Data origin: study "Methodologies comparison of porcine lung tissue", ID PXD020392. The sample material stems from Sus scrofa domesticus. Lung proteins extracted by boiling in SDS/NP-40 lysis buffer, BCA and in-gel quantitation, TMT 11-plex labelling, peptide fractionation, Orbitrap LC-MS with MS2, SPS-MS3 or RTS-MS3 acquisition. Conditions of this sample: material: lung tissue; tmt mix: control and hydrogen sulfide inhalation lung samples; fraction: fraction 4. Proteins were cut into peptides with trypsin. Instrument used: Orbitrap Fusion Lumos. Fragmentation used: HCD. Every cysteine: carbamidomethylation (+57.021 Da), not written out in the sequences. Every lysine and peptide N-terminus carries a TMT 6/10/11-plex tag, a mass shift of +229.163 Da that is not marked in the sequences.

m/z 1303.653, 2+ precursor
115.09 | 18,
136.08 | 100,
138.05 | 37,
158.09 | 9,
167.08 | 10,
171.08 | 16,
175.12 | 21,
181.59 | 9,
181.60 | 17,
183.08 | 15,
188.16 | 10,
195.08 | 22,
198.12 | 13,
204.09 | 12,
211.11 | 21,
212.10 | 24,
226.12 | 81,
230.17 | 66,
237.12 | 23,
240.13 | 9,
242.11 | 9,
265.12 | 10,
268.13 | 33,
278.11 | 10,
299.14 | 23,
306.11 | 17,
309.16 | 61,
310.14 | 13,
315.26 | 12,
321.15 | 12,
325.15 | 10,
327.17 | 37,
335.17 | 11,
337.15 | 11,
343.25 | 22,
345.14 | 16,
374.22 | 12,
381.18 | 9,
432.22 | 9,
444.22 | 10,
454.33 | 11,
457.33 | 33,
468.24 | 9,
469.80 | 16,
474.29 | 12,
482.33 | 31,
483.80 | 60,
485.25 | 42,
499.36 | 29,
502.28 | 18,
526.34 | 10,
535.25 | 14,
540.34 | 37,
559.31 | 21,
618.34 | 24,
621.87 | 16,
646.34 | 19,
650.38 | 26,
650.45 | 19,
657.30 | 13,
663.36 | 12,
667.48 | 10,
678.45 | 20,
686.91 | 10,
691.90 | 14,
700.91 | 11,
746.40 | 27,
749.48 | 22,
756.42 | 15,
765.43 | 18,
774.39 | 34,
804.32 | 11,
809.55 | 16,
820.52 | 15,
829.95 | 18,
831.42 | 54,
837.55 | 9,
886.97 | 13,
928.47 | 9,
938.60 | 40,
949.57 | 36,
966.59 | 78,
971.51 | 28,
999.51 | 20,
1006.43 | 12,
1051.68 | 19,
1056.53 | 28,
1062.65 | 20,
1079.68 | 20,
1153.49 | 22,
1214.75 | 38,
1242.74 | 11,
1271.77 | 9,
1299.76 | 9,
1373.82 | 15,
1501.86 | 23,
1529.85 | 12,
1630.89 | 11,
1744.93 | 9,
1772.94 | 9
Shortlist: {"LRPVAAEIYGTEENPQTYYY": "99%"}
Chemical formula: C117[13C]4H177N26[15N]O37; Monoisotopic mass: 2605.2903 Da; Share of listed intensity explained: 43%; Cleavages seen: 12 of 19; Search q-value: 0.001; Observed mass: 2605.291 Da; Specificity: one end was not made by the enzyme
Annotated peaks: 345.14 y2, 343.25 b1, 499.36 b2, 837.55 b6, 966.59 b7, 1079.68 b8, 1242.74 b9, 1299.76 b10, 650.38 b10²⁺, 700.91 b11²⁺, 1529.85 b12, 765.43 b12²⁺, 829.95 b13²⁺, 1772.94 b14, 886.97 b14²⁺, 482.33 b2-NH3, 678.45 b4-NH3, 749.48 b5-NH3, 820.52 b6-NH3, 949.57 b7-NH3, 1062.65 b8-NH3, 691.90 b11-H2O²⁺, 756.42 b12-H2O²⁺, 315.26 a1, 809.55 a6, 938.60 a7, 1051.68 a8, 1214.75 a9, 1271.77 a10, 1501.86 a12, 1744.93 a14, 309.16 int PQT-H2O, 327.17 int PQT, 468.24 int PVAAE, 136.08 Y immonium, 230.17 cleaved tag